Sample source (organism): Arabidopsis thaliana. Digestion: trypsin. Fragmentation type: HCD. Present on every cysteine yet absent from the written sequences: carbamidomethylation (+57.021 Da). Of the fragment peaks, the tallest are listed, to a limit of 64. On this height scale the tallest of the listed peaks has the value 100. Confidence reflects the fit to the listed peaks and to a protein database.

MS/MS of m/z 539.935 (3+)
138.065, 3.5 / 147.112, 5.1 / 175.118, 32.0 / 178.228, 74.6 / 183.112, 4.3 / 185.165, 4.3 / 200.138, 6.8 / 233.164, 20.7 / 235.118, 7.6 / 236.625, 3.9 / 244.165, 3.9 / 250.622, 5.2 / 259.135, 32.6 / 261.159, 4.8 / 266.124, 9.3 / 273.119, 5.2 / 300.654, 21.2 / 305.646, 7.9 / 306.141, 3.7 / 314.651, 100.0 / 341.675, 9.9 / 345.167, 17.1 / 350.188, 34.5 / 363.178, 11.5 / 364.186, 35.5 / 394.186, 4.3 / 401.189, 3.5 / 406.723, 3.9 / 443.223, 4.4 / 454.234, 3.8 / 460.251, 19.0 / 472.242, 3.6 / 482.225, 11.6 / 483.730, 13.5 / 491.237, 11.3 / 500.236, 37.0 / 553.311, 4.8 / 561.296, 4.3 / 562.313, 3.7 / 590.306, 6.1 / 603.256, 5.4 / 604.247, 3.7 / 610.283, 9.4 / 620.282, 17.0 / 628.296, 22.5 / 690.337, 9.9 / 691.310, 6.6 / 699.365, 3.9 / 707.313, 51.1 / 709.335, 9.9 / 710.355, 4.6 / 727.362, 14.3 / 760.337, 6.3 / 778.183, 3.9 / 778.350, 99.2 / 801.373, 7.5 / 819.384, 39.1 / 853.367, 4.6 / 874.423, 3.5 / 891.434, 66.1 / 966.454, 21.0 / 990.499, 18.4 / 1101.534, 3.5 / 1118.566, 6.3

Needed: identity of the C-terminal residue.
R (arginine).

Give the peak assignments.
175.118 → y1
235.118 → b2
250.622 → b4++
266.124 → internal QH
273.119 → y2-NH3
305.646 → b5-H2O++
306.141 → b5-NH3++
314.651 → b5++
345.167 → b3-H2O
363.178 → b3
364.186 → b6++
394.186 → internal QHQ
443.223 → y4-NH3
460.251 → y4
472.242 → a4
482.225 → b4-H2O
491.237 → internal PQHQ
500.236 → b4
590.306 → internal PQHQV
603.256 → y5-NH3
610.283 → b5-H2O
620.282 → y5
628.296 → b5
699.365 → a6
707.313 → y6
727.362 → b6
760.337 → y7-H2O
778.350 → y7
891.434 → y8
990.499 → y9
1101.534 → y10-NH3
1118.566 → y10

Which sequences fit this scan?
  HPQHQVIASCGLDR [firm]

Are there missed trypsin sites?
No.

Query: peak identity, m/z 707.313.
For m/z 707.313, the assignment is y6: the last 6 residues (SCGLDR), charge 1+.

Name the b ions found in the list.
b2, b3, b4, b5 and b6.